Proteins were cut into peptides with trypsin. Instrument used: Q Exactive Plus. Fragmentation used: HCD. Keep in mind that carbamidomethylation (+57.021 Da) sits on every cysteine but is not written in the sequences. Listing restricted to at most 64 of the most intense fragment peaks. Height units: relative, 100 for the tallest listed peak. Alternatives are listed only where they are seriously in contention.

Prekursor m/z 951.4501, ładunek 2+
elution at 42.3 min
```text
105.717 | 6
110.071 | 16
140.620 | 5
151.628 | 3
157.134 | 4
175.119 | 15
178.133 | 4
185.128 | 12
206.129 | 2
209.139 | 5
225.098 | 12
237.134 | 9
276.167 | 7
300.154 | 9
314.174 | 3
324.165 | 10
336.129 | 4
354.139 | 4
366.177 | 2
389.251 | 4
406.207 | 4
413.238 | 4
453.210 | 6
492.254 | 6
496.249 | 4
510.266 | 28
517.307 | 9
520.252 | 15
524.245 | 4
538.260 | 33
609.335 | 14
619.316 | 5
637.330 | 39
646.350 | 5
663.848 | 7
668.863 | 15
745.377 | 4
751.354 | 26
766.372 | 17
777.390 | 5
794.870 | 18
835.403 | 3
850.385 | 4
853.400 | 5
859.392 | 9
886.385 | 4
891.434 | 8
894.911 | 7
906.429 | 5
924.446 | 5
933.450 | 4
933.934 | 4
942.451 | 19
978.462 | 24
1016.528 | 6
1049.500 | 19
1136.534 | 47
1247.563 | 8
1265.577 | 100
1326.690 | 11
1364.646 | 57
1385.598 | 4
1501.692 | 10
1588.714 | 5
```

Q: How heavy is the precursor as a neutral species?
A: 1900.886 Da. Working: subtract the proton mass 1.00728 from the m/z, then multiply by 2.

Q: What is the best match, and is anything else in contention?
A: LAESHVESASNMEQLTR (highly likely, 90%)

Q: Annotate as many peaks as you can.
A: Imm-H at 110.071; a(2) at 157.134; y(1) at 175.119; b(2) at 185.128; HV-CO internal at 209.139; SH internal at 225.098; HV internal at 237.134; y(2) at 276.167; b(3) at 314.174; SHV internal at 324.165; ESH-H2O internal at 336.129; ESH internal at 354.139; HVE internal at 366.177; y(3) at 389.251; ESHV internal at 453.210; a(5) at 510.266; y(4) at 517.307; b(5)-H2O at 520.252; b(5) at 538.260; a(6) at 609.335; b(6)-H2O at 619.316; b(6) at 637.330; y(5) at 646.350; y(13)++ at 751.354; b(7) at 766.372; y(6) at 777.390; y(14)++ at 794.870; y(15)-H2O++ at 850.385; b(8) at 853.400; y(15)++ at 859.392; y(7) at 891.434; y(16)++ at 894.911; b(9)-H2O at 906.429; b(9) at 924.446; precursor-H2O++ at 942.451; y(8) at 978.462; y(9) at 1049.500; y(10) at 1136.534; y(11)-H2O at 1247.563; y(11) at 1265.577; y(12) at 1364.646; b(13) at 1385.598; y(13) at 1501.692

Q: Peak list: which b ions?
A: b2, b3, b5, b6, b7, b8, b9 and b13.

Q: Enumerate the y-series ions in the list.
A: y1, y2, y3, y4, y5, y6, y7, y8, y9, y10, y11, y12, y13, y14, y15 and y16.

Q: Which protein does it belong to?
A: Laminin subunit gamma-2 (LAMC2, Q13753), residues 764 to 780.

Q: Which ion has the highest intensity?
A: That's y(11) at m/z 1265.577, in other words the last 11 residues (ESASNMEQLTR), charge 1+.